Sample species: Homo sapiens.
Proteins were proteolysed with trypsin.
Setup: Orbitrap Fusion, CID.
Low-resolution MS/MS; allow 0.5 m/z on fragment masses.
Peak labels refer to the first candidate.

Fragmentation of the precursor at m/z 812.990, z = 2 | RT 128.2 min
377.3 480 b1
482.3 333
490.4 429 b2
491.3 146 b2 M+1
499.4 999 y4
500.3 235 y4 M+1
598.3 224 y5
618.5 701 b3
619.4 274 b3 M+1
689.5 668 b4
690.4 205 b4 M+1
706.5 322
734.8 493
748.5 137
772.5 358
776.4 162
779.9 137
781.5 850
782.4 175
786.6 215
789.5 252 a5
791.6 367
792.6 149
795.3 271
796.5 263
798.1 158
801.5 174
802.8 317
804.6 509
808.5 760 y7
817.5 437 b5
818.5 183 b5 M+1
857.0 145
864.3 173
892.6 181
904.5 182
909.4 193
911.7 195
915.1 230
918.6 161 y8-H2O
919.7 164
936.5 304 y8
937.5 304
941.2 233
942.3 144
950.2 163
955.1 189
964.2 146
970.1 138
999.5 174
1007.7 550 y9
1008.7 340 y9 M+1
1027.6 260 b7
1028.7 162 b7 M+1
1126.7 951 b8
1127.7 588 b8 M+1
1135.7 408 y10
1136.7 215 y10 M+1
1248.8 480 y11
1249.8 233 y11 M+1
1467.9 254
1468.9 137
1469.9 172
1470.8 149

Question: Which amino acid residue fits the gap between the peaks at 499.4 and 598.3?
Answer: With a residue mass of 99.1, valine (V) matches the gap of 98.9.

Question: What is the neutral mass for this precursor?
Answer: 1623.965 Da = 2 × (m/z − 1.00728).

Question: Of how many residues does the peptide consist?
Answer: 12 amino acid residues.

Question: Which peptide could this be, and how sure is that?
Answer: (+229.16)-FLQAQPIVPVQR
P(correct): 0.99

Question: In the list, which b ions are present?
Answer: b1, b2, b3, b4, b5, b7 and b8.